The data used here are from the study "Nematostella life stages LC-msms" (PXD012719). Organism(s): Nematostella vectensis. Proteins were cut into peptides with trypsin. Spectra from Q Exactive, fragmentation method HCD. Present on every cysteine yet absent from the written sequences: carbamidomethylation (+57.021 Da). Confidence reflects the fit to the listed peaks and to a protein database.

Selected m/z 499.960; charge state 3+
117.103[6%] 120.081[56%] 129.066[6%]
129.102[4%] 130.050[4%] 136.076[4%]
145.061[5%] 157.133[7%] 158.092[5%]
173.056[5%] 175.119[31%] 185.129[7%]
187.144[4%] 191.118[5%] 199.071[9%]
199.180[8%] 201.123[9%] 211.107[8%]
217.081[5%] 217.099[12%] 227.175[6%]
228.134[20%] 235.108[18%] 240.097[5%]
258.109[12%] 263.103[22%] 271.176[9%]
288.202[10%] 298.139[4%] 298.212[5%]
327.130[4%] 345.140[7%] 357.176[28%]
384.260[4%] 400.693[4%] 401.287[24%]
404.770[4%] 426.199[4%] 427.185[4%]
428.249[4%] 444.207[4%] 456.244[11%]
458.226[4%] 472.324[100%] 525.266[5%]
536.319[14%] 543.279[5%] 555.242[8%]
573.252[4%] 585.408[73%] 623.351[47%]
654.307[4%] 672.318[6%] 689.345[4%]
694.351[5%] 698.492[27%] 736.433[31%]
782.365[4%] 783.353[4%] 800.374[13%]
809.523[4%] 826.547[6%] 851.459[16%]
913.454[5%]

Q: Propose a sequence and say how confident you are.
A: VQEVSEQLIALLR
Reliability: 99%

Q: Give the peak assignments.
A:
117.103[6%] [unknown] 120.081[56%] [unknown] 129.066[6%] [unknown]
129.102[4%] [unknown] 130.050[4%] [unknown] 136.076[4%] [unknown]
145.061[5%] [unknown] 157.133[7%] [int. IA-CO] 158.092[5%] [y1-NH3]
173.056[5%] [unknown] 175.119[31%] [y1] 185.129[7%] [int. IA]
187.144[4%] [unknown] 191.118[5%] [unknown] 199.071[9%] [int. SE-H2O]
199.180[8%] [int. LI-CO] 201.123[9%] [unknown] 211.107[8%] [b2-NH3]
217.081[5%] [int. SE] 217.099[12%] [unknown] 227.175[6%] [int. LI]
228.134[20%] [b2] 235.108[18%] [unknown] 240.097[5%] [int. QE-H2O]
258.109[12%] [int. QE] 263.103[22%] [unknown] 271.176[9%] [y2-NH3]
288.202[10%] [y2] 298.139[4%] [unknown] 298.212[5%] [int. LIA]
327.130[4%] [int. SEQ-H2O] 345.140[7%] [int. SEQ] 357.176[28%] [b3]
384.260[4%] [y3-NH3] 400.693[4%] [unknown] 401.287[24%] [y3]
404.770[4%] [unknown] 426.199[4%] [unknown] 427.185[4%] [unknown]
428.249[4%] [a4] 444.207[4%] [int. QEVS] 456.244[11%] [b4]
458.226[4%] [int. SEQL] 472.324[100%] [y4] 525.266[5%] [b5-H2O]
536.319[14%] [unknown] 543.279[5%] [b5] 555.242[8%] [unknown]
573.252[4%] [unknown] 585.408[73%] [y5] 623.351[47%] [unknown]
654.307[4%] [b6-H2O] 672.318[6%] [b6] 689.345[4%] [unknown]
694.351[5%] [unknown] 698.492[27%] [y6] 736.433[31%] [unknown]
782.365[4%] [b7-H2O] 783.353[4%] [b7-NH3] 800.374[13%] [b7]
809.523[4%] [y7-NH3] 826.547[6%] [y7] 851.459[16%] [unknown]
913.454[5%] [b8]

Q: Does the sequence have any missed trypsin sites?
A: There are none.